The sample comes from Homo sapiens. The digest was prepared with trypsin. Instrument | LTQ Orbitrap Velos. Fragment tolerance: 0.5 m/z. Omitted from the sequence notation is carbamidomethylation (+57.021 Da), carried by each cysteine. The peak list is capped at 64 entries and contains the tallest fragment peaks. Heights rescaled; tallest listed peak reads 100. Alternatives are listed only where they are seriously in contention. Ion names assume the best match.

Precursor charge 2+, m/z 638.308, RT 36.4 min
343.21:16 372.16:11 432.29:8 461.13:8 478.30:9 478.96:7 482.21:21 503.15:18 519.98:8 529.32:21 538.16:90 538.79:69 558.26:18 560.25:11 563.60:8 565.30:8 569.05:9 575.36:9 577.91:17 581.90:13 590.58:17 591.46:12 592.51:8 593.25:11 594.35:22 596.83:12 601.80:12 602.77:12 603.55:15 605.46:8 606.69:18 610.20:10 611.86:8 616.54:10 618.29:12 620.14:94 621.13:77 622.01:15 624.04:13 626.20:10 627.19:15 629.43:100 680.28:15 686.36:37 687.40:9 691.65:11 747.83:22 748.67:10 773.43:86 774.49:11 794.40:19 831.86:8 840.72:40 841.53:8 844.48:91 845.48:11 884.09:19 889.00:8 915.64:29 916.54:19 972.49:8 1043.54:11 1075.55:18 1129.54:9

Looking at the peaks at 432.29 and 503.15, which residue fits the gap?
The gap amounts to 70.86; the matching residue is alanine (A) at residue mass 71.04.

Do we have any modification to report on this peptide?
Yes - oxidation on M2.

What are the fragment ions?
686.36 y6; 773.43 y7 +S; 844.48 y8 +A; 432.29 b4; 503.15 b5 +A; 1129.54 b11; 629.43 p-18(2+); 687.40 y6 iso1; 774.49 y7 iso1; 845.48 y8 iso1

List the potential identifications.
1. GM[Oxidation]NLASFFSASK: almost certain, 99%